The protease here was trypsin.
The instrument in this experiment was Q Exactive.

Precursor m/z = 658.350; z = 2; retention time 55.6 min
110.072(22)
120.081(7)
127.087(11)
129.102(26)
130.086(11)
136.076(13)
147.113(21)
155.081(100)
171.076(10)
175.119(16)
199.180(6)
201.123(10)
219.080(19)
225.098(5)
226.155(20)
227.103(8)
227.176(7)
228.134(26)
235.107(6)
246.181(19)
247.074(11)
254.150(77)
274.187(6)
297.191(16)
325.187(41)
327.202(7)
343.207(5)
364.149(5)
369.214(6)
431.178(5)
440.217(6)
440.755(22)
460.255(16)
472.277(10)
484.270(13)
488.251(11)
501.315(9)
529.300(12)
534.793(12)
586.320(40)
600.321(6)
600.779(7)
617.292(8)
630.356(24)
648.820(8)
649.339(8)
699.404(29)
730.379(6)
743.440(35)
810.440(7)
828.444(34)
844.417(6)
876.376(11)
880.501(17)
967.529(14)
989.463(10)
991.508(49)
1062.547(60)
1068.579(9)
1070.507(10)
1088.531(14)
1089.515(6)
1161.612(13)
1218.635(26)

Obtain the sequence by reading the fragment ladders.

The precursor sits at m/z 658.350 with charge 2+, so the neutral mass is 1314.685 Da.

y ladder, starting at 19.018 for water plus a proton, read from the C-terminus:
y1 147.113: +128.095 = K
y2 246.181: +99.068 = V
y4 472.277: +226.096 = possibly E + P (order not shown)
y5 529.300: +57.023 = G
y6 586.320: +57.020 = G
y7 699.404: +113.084 = L/I
y8 828.444: +129.040 = E
y9 991.508: +163.064 = Y
y10 1062.547: +71.039 = A
y11 1161.612: +99.065 = V
y12 1218.635: +57.023 = G
Final y -> MH+: 97.06 = P

b series (read from the N-terminus; start 1.007, a proton):
b2 155.081: +154.074 = possibly G + P (order not shown)
b3 254.150: +99.069 = V
b4 325.187: +71.037 = A
b5 488.251: +163.064 = Y
b6 617.292: +129.041 = E
b7 730.379: +113.087 = L/I
b? 844.417: +114.038 = tentatively N, or G + G
b? 1070.507: +226.090 = possibly E + P (order not shown)
Remaining mass between the last b ion and MH+ - H2O: 227.18 = possibly K + V (order not shown)

These steps get as far as PGVAYELGG{226.090}VK, leaving the gaps open. L = Leu or Ile.

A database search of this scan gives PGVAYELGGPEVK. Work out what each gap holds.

- PE: calculated 226.095, observed 226.090
The whole peptide comes to 1314.682 Da, against 1314.685 measured.

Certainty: 0.99
Peak labels: 127.087 a2, 129.102 y1-H2O, 130.086 y1-NH3, 136.076 imm(Y), 147.113 y1, 155.081 b2, 226.155 a3, 227.103 internal PE, 228.134 internal GVA, 235.107 internal AY, 246.181 y2, 254.150 b3, 297.191 a4, 325.187 b4, 364.149 internal AYE, 460.255 a5, 472.277 y4, 488.251 b5, 529.300 y5, 586.320 y6, 617.292 b6, 649.339 precursor-H2O²⁺, 699.404 y7, 730.379 b7, 810.440 y8-H2O, 828.444 y8, 844.417 b9, 991.508 y9, 1062.547 y10, 1070.507 b11, 1161.612 y11, 1218.635 y12